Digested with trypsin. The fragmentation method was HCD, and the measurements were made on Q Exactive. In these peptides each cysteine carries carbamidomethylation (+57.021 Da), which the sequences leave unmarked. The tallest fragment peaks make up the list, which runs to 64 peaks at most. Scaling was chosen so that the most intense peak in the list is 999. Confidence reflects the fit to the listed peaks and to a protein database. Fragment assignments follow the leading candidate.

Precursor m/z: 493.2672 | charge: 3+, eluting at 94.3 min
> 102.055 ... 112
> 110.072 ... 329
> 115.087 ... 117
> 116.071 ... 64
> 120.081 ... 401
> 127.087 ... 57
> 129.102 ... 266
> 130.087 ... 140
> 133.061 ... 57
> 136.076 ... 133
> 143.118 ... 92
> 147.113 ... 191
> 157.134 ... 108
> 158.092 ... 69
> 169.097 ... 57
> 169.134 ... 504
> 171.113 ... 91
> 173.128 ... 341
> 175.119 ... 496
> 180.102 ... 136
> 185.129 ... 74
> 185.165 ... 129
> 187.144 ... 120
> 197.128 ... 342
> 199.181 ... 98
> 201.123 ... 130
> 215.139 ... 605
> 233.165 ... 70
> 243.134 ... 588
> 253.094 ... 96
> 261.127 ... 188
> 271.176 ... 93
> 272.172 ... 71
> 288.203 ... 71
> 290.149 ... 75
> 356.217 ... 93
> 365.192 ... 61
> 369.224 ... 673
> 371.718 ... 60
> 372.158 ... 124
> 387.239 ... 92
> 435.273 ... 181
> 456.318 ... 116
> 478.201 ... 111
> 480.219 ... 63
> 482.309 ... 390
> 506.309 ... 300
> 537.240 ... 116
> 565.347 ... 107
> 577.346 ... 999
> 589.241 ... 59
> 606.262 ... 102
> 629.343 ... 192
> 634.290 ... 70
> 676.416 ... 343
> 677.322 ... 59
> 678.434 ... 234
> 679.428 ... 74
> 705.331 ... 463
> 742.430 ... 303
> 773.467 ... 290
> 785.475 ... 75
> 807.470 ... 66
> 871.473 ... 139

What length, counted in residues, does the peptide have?
It contains 14 residues.

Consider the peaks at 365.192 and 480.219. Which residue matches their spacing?
For a gap of 115.027, the match is aspartate (D), with residue mass 115.027.

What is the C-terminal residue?
Arginine, symbol R.

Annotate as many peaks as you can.
y1 +R = 175.12, y2 +L = 288.20, y3 +F = 435.27, y4 +A = 506.31, y5 +A = 577.35, y6 +V = 676.42, y7 +P = 773.47, y7^2+ = 387.24, b3 +VQH = 365.19, b4 +D = 480.22, b5 +G = 537.24, b6 +P = 634.29, b7 +A = 705.33, y1-17 = 158.09, y2-17 = 271.18, int AAF = 290.15, H immonium = 110.07, F immonium = 120.08

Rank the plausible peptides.
  VQHDGPAPVAAFLR, probability 0.99
Probable second peptide in the scan: IELM(+15.99)LPPR (2+, m/z 492.78): b2 = 243.13, y2 = 272.17, b3 = 356.22, y3 = 369.22, y4 = 482.31, y5 = 629.34, y6 = 742.43, y7 = 871.47